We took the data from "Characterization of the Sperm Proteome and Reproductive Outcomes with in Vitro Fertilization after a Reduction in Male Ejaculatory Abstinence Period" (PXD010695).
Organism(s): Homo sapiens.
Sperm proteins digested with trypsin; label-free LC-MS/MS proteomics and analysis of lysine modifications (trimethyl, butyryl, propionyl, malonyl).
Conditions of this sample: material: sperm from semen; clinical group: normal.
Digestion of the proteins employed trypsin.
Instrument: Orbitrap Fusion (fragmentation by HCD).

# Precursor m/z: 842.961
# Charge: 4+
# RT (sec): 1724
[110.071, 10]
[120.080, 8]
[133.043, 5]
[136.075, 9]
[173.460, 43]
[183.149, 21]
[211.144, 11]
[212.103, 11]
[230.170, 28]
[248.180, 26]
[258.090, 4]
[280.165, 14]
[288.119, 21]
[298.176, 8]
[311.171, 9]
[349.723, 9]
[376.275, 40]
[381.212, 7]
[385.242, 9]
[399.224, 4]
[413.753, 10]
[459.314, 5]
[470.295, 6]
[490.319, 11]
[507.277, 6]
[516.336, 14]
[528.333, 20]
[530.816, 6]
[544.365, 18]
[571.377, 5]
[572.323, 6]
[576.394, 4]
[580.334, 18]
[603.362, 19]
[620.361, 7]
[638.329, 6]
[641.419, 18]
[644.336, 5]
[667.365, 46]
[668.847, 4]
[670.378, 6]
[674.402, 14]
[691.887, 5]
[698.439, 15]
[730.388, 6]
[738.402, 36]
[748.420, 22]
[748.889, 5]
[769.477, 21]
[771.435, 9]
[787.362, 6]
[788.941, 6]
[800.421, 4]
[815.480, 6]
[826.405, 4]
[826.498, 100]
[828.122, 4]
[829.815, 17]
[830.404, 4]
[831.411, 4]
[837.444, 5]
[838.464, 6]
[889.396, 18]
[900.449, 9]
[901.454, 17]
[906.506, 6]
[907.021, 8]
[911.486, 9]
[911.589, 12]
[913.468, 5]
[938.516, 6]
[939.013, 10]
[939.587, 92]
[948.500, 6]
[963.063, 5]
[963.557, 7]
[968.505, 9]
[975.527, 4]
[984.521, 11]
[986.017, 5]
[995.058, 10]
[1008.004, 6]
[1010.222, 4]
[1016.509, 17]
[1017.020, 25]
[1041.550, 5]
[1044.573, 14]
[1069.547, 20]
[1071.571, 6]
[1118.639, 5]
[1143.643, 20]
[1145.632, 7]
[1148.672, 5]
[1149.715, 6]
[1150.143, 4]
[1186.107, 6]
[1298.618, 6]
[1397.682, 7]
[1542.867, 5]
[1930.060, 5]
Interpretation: [TMT6plex]-QAVLGAGLPISTPC[Carbamidomethyl]TTINK[TMT6plex]VC[Trioxidation]ASGM[Oxidation]K[TMT6plex]
Probability: 0.90
Formula: C135[13C]12H253N34[15N]3O45S3 | Bond coverage: 15 of 25 | Organism: Homo sapiens
Identified fragments: 376.275 -> y1; 580.334 -> y3; 667.365 -> y4; 738.402 -> y5; 889.396 -> y6; 730.388 -> y9++; 837.444 -> y11++; 1016.509 -> y14++; 528.333 -> b3; 641.419 -> b4; 698.439 -> b5; 769.477 -> b6; 826.498 -> b7; 939.587 -> b8; 1149.715 -> b10; 459.314 -> y2-CH4SO; 516.336 -> y3-CH4SO; 674.402 -> y5-CH4SO; 984.521 -> y14-CH4SO++; 1008.004 -> y14-NH3++; 911.589 -> a8; 838.464 -> prec-H2O++++; 280.165 -> internal-PIS-H2O; 298.176 -> internal-PIS; 399.224 -> internal-PIST; 571.377 -> internal-NK[TMT6plex]V; 133.043 -> imm C(cam); 230.170 -> cleaved tag; 1017.020 -> y14++ 13C